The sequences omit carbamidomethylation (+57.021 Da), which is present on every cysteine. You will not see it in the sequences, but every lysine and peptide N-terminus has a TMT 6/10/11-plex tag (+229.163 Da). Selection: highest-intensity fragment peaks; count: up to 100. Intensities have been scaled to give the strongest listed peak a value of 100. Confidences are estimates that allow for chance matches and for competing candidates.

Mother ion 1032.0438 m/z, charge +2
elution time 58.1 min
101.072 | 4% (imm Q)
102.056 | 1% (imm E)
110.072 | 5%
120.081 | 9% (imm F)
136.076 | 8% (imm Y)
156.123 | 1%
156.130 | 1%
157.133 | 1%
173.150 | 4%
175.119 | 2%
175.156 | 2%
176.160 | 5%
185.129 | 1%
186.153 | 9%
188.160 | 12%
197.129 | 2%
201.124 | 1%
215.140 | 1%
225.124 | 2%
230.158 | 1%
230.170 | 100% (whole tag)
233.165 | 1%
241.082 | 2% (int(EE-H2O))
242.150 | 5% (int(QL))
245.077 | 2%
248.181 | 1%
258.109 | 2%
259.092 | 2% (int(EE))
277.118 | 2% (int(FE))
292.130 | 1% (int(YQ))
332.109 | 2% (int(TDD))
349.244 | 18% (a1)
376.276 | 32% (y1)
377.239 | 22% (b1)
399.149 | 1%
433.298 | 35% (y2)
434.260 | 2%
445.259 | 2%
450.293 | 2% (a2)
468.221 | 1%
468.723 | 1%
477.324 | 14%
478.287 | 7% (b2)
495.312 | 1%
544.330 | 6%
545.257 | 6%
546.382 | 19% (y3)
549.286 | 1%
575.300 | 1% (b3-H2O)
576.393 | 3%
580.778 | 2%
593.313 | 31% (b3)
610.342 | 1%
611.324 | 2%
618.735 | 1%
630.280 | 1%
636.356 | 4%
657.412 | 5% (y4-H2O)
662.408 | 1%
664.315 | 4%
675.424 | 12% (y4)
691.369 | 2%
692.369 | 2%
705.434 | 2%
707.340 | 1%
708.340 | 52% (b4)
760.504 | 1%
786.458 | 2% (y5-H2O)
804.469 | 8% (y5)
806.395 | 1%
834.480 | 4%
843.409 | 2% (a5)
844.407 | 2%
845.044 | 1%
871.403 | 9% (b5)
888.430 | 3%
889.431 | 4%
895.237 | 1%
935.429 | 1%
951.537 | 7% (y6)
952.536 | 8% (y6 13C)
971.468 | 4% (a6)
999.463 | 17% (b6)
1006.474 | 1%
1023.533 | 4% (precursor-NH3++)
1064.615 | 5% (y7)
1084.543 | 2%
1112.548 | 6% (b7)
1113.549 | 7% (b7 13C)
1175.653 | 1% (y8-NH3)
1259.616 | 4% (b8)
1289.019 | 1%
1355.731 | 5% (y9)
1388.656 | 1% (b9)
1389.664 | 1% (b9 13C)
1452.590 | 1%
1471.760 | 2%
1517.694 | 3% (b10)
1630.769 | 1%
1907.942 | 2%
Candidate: FTDDYQLFEELGK - secure
Modified residues: only the fixed ones | Calculated mass: 2062.0665 Da | Precursor mass error: +3.2 ppm | Matched intensity: 76% | Species: Mus musculus | Neutral mass: 2062.073 Da

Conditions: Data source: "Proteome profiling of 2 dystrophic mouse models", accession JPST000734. The biological source of the sample is Mus musculus. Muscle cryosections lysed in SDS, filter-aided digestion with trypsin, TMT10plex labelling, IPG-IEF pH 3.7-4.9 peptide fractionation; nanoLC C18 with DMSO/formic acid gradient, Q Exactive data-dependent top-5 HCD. Recorded for this sample: strain: C57BL/6 background; material: tibialis anterior muscle; health: mixed: healthy and Duchenne muscular dystrophy models; time: 80 weeks of age; multiplexed genotypes: wild type, mdx, mdx52 (3 mice each); fraction: IEF fraction 10. Cleaved with trypsin. Instrument: Q Exactive, HCD.